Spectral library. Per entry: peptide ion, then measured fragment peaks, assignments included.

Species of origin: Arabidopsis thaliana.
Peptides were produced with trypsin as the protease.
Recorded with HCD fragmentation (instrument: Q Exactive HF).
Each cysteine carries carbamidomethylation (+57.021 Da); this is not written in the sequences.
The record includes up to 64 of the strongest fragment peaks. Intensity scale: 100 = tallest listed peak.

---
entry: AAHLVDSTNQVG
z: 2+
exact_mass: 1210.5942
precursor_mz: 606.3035
mass_to_charge: [129.066, 129.102, 130.065, 130.086, 132.076, 136.076, 143.081, 147.112, 153.066, 158.093, 159.077, 166.098, 171.113, 175.108, 175.120, 183.114, 189.087, 199.071, 205.064, 221.006, 226.080, 227.066, 232.139, 243.109, 245.076, 249.160, 251.149, 269.124, 276.101, 280.140, 298.140, 304.164, 326.137, 347.169, 374.871, 375.201, 393.226, 418.200, 432.222, 446.223, 448.813, 452.122, 492.294, 505.240, 592.271, 694.354, 732.324, 744.373, 759.377, 777.395, 795.405, 796.328, 803.362, 867.368, 891.446, 909.439, 1020.469, 1036.491, 1037.502]
rel: [15, 16, 30, 10, 11, 100, 7, 10, 8, 10, 8, 9, 8, 18, 99, 8, 8, 10, 9, 12, 11, 11, 23, 16, 58, 9, 12, 10, 9, 70, 13, 14, 15, 16, 9, 14, 52, 24, 14, 11, 9, 16, 55, 35, 47, 31, 68, 14, 15, 26, 12, 12, 52, 17, 11, 24, 10, 9, 15]
label: [null, null, null, null, null, null, "b2", null, null, null, null, null, null, "y2", null, null, null, null, null, null, null, null, null, null, null, null, null, null, null, "b3", null, "b6^2", null, null, null, null, "b4", null, null, "b9-H2O^2", null, null, "b5", null, null, "b7", null, null, null, "b8-H2O", "b8", null, null, null, "b9-H2O", "b9", "b10-NH3", null, "b10"]
Probability correct: 0.99